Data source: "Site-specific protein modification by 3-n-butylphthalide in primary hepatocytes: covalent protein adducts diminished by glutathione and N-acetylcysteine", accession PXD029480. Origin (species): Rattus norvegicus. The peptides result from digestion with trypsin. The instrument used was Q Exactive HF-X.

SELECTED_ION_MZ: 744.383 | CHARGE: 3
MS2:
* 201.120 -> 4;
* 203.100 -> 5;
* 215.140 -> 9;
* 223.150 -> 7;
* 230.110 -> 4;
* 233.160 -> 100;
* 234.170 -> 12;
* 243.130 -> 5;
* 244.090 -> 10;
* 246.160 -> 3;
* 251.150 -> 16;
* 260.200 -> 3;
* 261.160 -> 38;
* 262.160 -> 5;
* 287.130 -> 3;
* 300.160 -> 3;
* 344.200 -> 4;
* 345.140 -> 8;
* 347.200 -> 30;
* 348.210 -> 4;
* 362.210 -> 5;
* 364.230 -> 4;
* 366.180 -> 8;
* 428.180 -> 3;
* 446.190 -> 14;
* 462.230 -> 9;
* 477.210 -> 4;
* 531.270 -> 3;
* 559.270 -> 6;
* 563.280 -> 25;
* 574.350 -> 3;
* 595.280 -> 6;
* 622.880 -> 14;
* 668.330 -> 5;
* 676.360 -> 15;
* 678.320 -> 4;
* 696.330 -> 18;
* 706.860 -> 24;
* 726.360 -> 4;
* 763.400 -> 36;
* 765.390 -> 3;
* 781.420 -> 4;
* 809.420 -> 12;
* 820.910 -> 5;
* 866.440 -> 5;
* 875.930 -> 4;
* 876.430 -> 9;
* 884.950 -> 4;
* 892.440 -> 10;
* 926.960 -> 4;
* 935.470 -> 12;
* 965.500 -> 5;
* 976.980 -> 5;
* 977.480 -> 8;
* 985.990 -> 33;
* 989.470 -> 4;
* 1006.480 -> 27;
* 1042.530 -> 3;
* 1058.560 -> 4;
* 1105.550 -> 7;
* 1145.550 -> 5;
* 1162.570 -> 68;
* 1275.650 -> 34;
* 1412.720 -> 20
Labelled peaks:
y11+	1162.57
b2+	261.16
y7+	763.40
y12+	1275.65
y18++	985.99
y3+	347.20
y9+	1006.48
y5+	563.28
y13++	706.86
y13+	1412.72
int(IH)	251.15
y6+	676.36
int(TTQD)	446.19
y17++	935.47
y8+	892.44
y4+	462.23
int(LT)	215.14
y16-NH3++	876.43
int(TQD)	345.14
int(DIH)	366.18
y18-NH3++	977.48
y10+	1105.55
b3+	362.21
y18-H2O++	976.98
y15++	820.91
y11-NH3+	1145.55
b13-NH3++	726.36
b3-H2O+	344.20
y16-H2O++	875.93
y16++	884.95
y17-NH3++	926.96
y9-NH3+	989.47
y19++	1042.53
y2+	246.16
Sequences that fit: {"FLTTQDIHLGVNESLTDTAR": 0.99}
Modifications: none
Molecular formula: C96H155N27O34
Intensity explained: 66%
Bonds covered: 17 of 19
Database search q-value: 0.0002
Neutral mass: 2230.127 Da
Peptide ends: one end was not made by the enzyme